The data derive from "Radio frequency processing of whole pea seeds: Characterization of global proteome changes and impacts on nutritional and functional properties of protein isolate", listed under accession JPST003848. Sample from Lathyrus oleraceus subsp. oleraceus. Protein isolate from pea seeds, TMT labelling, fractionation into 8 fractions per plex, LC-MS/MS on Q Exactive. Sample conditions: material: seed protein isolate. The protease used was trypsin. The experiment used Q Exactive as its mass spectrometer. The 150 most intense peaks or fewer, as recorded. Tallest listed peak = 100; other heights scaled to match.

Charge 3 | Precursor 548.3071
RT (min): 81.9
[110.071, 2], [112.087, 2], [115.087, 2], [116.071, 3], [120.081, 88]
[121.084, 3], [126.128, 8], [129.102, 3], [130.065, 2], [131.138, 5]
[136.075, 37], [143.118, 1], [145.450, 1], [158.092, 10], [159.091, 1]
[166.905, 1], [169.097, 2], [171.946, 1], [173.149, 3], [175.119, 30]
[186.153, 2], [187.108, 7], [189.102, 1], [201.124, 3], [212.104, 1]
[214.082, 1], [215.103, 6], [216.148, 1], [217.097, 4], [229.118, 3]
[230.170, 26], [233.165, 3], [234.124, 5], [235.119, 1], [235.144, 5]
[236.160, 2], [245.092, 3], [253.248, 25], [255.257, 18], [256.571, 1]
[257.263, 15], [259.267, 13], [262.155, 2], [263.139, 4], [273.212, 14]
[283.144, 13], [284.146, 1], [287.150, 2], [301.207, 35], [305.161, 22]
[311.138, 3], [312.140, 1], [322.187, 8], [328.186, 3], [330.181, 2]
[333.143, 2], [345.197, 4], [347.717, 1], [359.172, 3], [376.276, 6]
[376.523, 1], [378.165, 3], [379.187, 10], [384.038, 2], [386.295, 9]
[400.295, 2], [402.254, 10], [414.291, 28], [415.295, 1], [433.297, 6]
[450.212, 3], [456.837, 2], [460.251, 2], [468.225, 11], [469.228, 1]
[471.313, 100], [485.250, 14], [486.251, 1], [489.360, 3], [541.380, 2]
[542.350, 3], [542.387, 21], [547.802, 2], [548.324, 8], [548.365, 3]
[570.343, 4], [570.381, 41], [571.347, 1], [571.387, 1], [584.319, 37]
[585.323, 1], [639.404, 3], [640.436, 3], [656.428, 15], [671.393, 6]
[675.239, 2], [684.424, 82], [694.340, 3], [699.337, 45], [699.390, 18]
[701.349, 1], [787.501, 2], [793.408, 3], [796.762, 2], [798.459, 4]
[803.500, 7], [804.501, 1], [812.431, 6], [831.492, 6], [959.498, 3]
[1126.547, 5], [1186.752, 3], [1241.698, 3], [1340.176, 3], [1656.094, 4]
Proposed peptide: (tmt)-AIGVNFIDVYFR
Assignment confidence: 0.90
Competing matches: none
Share of listed intensity explained: 70%; Cleavages seen: 10 of 11; Protein: Probable quinone oxidoreductase (KIW84_076259, A0A9D4VXP2); Position in protein: 87-98
Annotation:
175.12 y1
322.19 y2
485.25 y3
584.32 y4
812.43 y6
959.50 y7
301.21 b1
414.29 b2
471.31 b3
570.38 b4
684.42 b5
831.49 b6
158.09 y1-NH3
305.16 y2-NH3
468.23 y3-NH3
273.21 a1
386.30 a2
542.39 a4
656.43 a5
803.50 a6
187.11 int. DV-CO
201.12 int. ID-CO
215.10 int. DV
229.12 int. ID
235.14 int. VY-CO
263.14 int. VY
283.14 int. YF-CO
311.14 int. YF
328.19 int. IDV
378.17 int. DVY
112.09 R-NH3 immonium
120.08 F immonium
136.08 Y immonium
230.17 intact tag
126.13 reporter
131.14 reporter
121.08 F immonium M+1
284.15 int. YF-CO M+1
415.30 b2 M+1
469.23 y3-NH3 M+1
486.25 y3 M+1
571.39 b4 M+1
585.32 y4 M+1
804.50 a6 M+1